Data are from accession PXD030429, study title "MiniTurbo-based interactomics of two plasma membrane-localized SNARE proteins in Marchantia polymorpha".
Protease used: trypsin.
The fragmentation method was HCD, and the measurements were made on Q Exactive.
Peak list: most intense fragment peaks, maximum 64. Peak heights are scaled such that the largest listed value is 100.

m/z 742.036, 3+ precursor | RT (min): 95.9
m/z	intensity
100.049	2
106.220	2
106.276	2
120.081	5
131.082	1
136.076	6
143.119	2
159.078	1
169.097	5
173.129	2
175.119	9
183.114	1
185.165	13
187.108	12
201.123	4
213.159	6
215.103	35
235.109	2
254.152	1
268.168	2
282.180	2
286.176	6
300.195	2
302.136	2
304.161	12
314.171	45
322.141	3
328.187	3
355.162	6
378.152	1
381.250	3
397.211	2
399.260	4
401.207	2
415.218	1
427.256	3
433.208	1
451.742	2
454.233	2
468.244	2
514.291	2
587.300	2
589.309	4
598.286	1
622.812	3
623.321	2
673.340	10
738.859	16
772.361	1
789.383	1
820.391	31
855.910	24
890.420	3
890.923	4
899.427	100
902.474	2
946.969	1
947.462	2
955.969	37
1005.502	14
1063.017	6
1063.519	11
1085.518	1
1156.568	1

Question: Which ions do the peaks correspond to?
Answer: 899.427 = y16++ | 314.171 = b3+ | 955.969 = y17++ | 215.103 = b2+ | 820.391 = y14++ | 855.910 = y15++ | 738.859 = y13++ | 1005.502 = y18++ | 185.165 = internal-VI-CO | 304.161 = y2+ | 187.108 = a2+ | 1063.519 = y19++ 13C | 673.340 = y12++ | 175.119 = y1+ | 136.076 = imm. Y | 1063.017 = y19++ | 286.176 = a3+ | 213.159 = internal-VI | 399.260 = a4+ | 890.923 = y16-H2O++ 13C | 589.309 = y4+ | 201.123 = internal-IS | 622.812 = y11++ | 328.187 = internal-DVI | 890.420 = y16-H2O++ | 427.256 = b4+ | 322.141 = internal-SAY | 587.300 = y10++ | 282.180 = internal-VIS-H2O | 902.474 = y7+ | 451.742 = y7++ | 947.462 = y17-NH3++ | 173.129 = internal-IS-CO | 235.109 = internal-AY | 300.195 = internal-VIS | 514.291 = b5+ | 183.114 = internal-IS-H2O | 415.218 = internal-DVIS | 946.969 = y17-H2O++ | 1156.568 = y10-NH3+ | 789.383 = y6+ | 1085.518 = y9-NH3+ | 772.361 = y6-NH3+ | 159.078 = internal-SA | 433.208 = y3+ | 131.082 = internal-SA-CO

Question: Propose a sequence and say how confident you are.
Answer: VDVISAYMTAAAEIAEREER 99%